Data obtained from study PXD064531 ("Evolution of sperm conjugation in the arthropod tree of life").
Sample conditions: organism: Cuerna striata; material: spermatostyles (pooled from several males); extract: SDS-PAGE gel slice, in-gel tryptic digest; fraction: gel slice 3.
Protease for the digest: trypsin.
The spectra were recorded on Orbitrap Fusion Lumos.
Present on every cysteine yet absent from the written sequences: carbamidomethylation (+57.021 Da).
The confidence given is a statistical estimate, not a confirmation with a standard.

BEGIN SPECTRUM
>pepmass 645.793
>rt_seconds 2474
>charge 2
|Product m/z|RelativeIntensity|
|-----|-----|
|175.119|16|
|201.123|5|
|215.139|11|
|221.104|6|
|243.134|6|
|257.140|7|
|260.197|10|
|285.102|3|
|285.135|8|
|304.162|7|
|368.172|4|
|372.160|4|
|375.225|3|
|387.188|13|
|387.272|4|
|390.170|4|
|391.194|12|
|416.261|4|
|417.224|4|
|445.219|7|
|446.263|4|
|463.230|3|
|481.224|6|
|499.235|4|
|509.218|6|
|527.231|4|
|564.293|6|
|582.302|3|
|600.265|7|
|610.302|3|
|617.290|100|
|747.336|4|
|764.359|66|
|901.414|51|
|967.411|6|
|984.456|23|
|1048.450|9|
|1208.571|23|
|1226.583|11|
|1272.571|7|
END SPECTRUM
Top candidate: ELM[+15.9949]HFPESER [0.99]
PTMs: oxidation on M3 | Molecular formula: C55H83N15O19S | Backbone bonds with an ion: 7 of 9 | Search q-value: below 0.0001 | From protein: Amine oxidase domain-containing protein (g.28406, A0A1B6GBZ3) | Measured neutral mass: 1289.571 Da | Residues the ladder does not order: E1-L2, P6-E7
Peak assignments:
mz,ion
175.119,y1
215.139,a2
243.134,b2
257.140,int(HF-CO)
285.102,int(M[+15.9949]H)
285.135,int(HF)
304.162,y2
372.160,b3-H2O
390.170,b3
391.194,y3
463.230,b4-CH4SO
499.235,a4
509.218,b4-H2O
527.231,b4
600.265,y5-NH3
610.302,b5-CH4SO
617.290,y5
747.336,y6-NH3
764.359,y6
901.414,y7
984.456,y8-CH4SO
1048.450,y8